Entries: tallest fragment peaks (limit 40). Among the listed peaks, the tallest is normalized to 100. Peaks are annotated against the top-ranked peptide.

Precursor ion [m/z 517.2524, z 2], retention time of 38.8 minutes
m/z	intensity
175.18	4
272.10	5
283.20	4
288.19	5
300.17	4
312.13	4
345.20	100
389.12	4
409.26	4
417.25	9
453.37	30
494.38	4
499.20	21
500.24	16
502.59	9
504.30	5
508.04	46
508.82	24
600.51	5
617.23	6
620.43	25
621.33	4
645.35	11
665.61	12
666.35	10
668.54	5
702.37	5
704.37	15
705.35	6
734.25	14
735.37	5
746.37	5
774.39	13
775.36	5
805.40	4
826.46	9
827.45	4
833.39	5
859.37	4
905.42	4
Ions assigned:
mz,ion
175.18,y1 +R
288.19,y2 +L
417.25,y3 +E
645.35,y5 +DL
774.39,y6 +E
905.42,y7 +M
453.37,y7++
389.12,b4
504.30,b5 +D
617.23,b6 +L
746.37,b7 +E
859.37,b8 +L
508.04,precursor-H2O++
775.36,y6 isotope
Rank 1: GAMEDLELR, probability 0.99
Calculated monoisotopic mass: 1032.4910 Da; Mass error: -0.7 ppm; Share of listed intensity explained: 32%; Backbone bonds with an ion: 7 of 8; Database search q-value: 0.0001

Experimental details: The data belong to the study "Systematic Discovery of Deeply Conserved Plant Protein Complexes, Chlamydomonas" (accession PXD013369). The sample was taken from Chlamydomonas reinhardtii. Experimental condition: run type: fraction series; material: whole cells; fraction: 50. The digesting enzyme was trypsin. Fragmentation technique: CID. Fragment tolerance: 0.5 m/z.